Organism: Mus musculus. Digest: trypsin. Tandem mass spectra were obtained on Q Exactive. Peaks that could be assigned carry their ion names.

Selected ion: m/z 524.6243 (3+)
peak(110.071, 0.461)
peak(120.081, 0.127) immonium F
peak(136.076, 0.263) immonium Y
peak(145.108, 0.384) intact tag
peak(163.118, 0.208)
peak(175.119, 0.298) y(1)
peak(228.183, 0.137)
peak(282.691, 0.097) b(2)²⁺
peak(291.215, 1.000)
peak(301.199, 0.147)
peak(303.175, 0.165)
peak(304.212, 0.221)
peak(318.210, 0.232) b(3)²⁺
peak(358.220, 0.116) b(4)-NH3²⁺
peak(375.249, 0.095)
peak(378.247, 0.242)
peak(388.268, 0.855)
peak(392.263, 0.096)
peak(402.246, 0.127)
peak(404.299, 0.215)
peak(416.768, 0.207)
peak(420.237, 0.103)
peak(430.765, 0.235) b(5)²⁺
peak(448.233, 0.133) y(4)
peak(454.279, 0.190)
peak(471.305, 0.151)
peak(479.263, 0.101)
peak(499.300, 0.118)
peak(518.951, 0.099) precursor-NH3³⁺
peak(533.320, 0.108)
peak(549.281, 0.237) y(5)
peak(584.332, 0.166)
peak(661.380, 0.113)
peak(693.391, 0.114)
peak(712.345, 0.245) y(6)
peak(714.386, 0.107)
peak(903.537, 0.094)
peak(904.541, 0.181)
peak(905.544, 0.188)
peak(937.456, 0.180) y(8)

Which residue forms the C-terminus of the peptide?
R, arginine.

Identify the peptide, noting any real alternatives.
[+144.1021]-FK[+144.1021]APQYTMAAR
Reliability: very high